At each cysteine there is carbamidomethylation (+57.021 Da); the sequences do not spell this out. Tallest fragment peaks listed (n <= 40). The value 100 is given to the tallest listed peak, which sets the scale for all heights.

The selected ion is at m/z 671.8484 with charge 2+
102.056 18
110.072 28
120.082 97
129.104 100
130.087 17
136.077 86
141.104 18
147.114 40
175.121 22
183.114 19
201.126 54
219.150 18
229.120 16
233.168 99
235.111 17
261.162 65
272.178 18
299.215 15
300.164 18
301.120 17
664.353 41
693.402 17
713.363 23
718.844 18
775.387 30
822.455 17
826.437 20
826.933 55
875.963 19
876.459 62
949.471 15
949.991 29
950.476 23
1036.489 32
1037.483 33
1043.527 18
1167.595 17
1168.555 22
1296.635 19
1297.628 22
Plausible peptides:
  IWNHQPCFLK (55%)
  anything else (45%)
Measured neutral mass: 1341.682 Da
What each peak is:
129.104,y1-H2O
120.082,F immonium
664.353,y5
147.114,y1
775.387,y6-NH3
110.072,H immonium
272.178,a2
1043.527,y8
130.087,y1-NH3

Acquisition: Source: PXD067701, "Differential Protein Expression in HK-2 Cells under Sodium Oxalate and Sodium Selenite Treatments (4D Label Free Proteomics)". This one is from Homo sapiens. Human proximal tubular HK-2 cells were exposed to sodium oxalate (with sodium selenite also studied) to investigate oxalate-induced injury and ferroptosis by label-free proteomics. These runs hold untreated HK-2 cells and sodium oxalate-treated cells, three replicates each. Experimental condition: strain: HK-2; material: cells. Digestion of the proteins employed trypsin. Note that the data were acquired on Q Exactive with HCD fragmentation.